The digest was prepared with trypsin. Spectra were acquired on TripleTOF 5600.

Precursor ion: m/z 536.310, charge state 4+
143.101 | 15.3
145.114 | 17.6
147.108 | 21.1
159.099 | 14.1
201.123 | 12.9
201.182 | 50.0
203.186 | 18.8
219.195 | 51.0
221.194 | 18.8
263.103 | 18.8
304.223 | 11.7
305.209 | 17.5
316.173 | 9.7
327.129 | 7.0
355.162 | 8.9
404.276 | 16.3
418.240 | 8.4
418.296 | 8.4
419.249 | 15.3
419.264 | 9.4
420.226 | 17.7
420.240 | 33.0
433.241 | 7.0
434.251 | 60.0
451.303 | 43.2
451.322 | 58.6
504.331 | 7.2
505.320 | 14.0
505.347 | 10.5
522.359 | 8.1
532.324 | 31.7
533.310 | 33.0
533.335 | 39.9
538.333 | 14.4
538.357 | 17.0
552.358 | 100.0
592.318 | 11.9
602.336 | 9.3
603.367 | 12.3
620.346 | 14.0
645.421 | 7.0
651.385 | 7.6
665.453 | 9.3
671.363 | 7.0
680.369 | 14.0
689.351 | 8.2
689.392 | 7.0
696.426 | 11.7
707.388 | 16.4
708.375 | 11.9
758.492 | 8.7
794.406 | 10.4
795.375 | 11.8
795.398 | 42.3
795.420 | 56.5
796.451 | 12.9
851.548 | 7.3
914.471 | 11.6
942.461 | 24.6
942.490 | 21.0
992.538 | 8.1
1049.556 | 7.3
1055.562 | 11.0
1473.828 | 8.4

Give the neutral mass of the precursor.
Applying (m/z − 1.00728) × 4 yields 2141.211 Da.

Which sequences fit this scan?
(itraq8)-DLSSIGDTVVISVTK(itraq8), 0.99

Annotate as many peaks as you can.
451.322: y1 | 552.358: y2 | 851.548: y5 | 420.240: b1 | 620.346: b3 | 707.388: b4 | 992.538: b7 | 796.451: y13-18^2+ | 602.336: b3-18 | 1473.828: b12-18 | 505.320: a2

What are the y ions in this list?
y1, y2 and y5.

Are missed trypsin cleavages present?
No missed cleavages.

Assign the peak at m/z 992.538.
Identity of m/z 992.538: b7 - the first 7 residues (DLSSIGD), charge 1+.